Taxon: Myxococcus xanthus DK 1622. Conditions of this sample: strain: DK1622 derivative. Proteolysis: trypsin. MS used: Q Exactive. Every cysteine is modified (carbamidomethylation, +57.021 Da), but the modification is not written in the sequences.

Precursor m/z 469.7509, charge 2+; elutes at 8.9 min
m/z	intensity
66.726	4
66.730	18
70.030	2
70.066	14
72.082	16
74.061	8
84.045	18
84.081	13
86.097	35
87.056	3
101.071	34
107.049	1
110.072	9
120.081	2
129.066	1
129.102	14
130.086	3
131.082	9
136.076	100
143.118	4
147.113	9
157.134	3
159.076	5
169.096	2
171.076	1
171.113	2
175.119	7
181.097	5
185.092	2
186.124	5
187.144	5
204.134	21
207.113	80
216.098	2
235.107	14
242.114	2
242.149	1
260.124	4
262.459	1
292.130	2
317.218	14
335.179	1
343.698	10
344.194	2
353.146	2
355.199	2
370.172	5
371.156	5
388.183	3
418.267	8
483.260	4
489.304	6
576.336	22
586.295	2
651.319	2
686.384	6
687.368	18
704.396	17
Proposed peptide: AYQSATIGK
Match probability: 99%
Mods: none | Theoretical neutral mass: 937.4869 Da | Error: +0.4 ppm | Matched intensity: 80% | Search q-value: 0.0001 | Protein match: Na+/H+ antiporter (MXAN_5112, Q1D257) | Location: 489-497 | Residues whose order the peaks leave open: A1-Y2
Marked peaks:
66.726	4	?
66.730	18	?
70.030	2	?
70.066	14	?
72.082	16	?
74.061	8	imm. T
84.045	18	imm. Q-NH3
84.081	13	imm. K-NH3
86.097	35	imm. L/I
87.056	3	?
101.071	34	imm. Q
107.049	1	?
110.072	9	?
120.081	2	?
129.066	1	?
129.102	14	y1-H2O
130.086	3	y1-NH3
131.082	9	int SA-CO
136.076	100	imm. Y
143.118	4	int IG-CO
147.113	9	y1
157.134	3	?
159.076	5	int SA
169.096	2	?
171.076	1	?
171.113	2	int IG
175.119	7	?
181.097	5	?
185.092	2	?
186.124	5	y2-H2O
187.144	5	?
204.134	21	y2
207.113	80	a2
216.098	2	int QS
235.107	14	b2
242.114	2	int SAT-H2O
242.149	1	?
260.124	4	int SAT
262.459	1	?
292.130	2	int YQ
317.218	14	y3
335.179	1	?
343.698	10	y7-H2O(2+)
344.194	2	?
353.146	2	?
355.199	2	?
370.172	5	?
371.156	5	?
388.183	3	int QSAT
418.267	8	y4
483.260	4	?
489.304	6	y5
576.336	22	y6
586.295	2	?
651.319	2	?
686.384	6	y7-H2O
687.368	18	y7-NH3
704.396	17	y7